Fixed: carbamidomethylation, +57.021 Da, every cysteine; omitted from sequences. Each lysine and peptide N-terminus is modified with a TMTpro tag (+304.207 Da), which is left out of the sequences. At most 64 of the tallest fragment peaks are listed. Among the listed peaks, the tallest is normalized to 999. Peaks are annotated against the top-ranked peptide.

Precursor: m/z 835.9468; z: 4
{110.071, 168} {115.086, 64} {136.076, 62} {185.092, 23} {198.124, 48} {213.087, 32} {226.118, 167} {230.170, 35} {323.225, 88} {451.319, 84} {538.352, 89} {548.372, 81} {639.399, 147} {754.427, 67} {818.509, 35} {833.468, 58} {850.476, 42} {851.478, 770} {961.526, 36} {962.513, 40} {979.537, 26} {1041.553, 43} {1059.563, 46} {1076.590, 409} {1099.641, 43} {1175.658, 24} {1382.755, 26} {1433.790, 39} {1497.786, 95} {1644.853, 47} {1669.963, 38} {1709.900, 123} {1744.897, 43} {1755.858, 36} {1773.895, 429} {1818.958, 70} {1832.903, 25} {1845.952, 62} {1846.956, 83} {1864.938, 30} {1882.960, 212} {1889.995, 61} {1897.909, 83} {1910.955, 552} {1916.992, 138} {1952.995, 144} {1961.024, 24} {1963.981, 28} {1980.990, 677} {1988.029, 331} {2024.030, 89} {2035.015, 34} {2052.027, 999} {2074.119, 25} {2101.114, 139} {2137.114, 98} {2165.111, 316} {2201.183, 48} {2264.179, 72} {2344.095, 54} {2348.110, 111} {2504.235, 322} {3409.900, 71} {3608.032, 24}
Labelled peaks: 451.319 = y1 +K; 538.352 = y2 +S; 639.399 = y3 +T; 754.427 = y4 +D; 851.478 = y5 +P; 979.537 = y6 +Q; 1076.590 = y7 +P; 1175.658 = y8 +V; 1099.641 = b4; 1382.755 = b7 +PGE; 1497.786 = b8 +D; 1644.853 = b9 +F; 1773.895 = b10 +E; 1910.955 = b11 +H; 833.468 = y5-H2O; 961.526 = y6-H2O; 962.513 = y6-NH3; 1059.563 = y7-NH3; 1433.790 = b8-CH4SO; 1709.900 = b10-CH4SO; 1846.956 = b11-CH4SO; 1963.981 = b12-H2O; 2035.015 = b13-H2O; 2201.183 = b15-CH4SO; 1882.960 = a11; 110.071 = imm H
Leading candidate: M(ox)QSKPGEDFEHAALVPQPDTSK
Estimated confidence: 0.99
Modified residues: oxidation on M1
Calculated mass: 3339.7591 Da
Error: -0.3 ppm
Explained intensity: 44%
Bond coverage: 14 of 21
Neutral mass: 3339.758 Da
Order not shown by the fragments: M1-K4, P5-E7, A12-L14

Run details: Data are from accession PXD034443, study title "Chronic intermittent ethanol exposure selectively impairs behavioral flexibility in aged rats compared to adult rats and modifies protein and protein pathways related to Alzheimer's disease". Organism(s): Rattus norvegicus. Sample details: material: hippocampus; time: young adult (8 weeks old at start); tmt mix: ethanol gavage and water gavage rats; fraction: 23. The protease here was trypsin. Measurements were performed with Q Exactive HF as the instrument.